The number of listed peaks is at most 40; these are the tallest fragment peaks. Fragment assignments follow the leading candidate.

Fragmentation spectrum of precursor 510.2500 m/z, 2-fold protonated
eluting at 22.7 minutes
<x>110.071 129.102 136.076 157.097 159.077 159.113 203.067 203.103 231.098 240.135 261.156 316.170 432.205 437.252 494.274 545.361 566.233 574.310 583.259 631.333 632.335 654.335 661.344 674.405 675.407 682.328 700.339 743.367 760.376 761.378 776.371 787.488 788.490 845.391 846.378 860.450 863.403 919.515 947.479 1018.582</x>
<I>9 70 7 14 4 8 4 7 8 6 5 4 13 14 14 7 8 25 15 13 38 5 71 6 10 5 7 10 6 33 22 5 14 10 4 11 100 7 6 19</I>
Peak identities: 110.071 H immonium; 129.102 a2; 136.076 Y immonium; 157.097 b2; 203.067 int(SD); 432.205 y7++; 437.252 y3; 574.310 y4; 661.344 y5; 776.371 y6; 845.391 y7-H2O; 846.378 y7-NH3; 863.403 y7
Sequences that fit:
1) GVSDSHRVY (confident, 99%)
Mass error: +2.2 ppm | Backbone bonds with an ion: 5 of 8 | Taxon: Homo sapiens | Order not shown by the fragments: G1-V2, R7-Y9

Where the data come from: Derived from Homo sapiens. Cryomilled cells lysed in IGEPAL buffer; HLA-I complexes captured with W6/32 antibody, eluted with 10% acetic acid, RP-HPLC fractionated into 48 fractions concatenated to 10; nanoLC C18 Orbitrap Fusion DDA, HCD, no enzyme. The peptides went into the measurement without being digested by a protease. Spectrometer: Orbitrap Fusion.